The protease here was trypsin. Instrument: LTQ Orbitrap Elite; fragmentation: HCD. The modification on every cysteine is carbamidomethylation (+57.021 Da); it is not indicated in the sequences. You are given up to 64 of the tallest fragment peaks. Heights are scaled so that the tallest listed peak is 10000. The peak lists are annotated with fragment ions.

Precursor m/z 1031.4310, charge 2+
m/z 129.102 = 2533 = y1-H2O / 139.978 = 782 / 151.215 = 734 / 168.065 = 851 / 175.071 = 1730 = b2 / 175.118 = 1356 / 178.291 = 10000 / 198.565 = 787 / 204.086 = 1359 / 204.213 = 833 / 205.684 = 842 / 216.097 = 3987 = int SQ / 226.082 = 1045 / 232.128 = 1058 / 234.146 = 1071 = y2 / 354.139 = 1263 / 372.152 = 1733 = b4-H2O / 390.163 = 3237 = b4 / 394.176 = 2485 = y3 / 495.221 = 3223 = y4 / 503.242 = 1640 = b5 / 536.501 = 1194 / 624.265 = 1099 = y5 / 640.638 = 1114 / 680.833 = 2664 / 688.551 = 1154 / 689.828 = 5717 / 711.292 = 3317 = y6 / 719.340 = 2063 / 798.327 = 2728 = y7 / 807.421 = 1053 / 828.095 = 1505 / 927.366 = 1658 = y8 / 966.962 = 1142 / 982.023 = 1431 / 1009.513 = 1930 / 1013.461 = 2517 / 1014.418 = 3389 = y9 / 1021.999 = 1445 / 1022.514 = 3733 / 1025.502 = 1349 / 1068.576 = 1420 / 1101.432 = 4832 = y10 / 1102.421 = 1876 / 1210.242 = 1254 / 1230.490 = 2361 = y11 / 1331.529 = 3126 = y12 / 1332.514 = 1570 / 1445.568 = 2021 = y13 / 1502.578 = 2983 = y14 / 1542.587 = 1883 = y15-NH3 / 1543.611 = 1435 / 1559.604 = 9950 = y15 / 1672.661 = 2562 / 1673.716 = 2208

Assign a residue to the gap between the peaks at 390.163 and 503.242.
Subtraction gives 113.079, which matches the residue mass of leucine or isoleucine (L/I) (113.084).

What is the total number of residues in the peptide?
The peptide is 20 residues long.

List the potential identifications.
SSSQLGGNTESSESSETCSK (99%)

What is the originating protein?
Isoform 2 of CCR4-NOT transcription complex subunit 10 (Cnot10, Q8BH15-2), residues 487 to 506.

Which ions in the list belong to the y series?
y2, y3, y4, y5, y6, y7, y8, y9, y10, y11, y12, y13, y14 and y15.

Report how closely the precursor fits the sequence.
The m/z calculates to 1031.4293, so the error is +1.7 ppm.

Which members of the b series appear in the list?
b2, b4 and b5.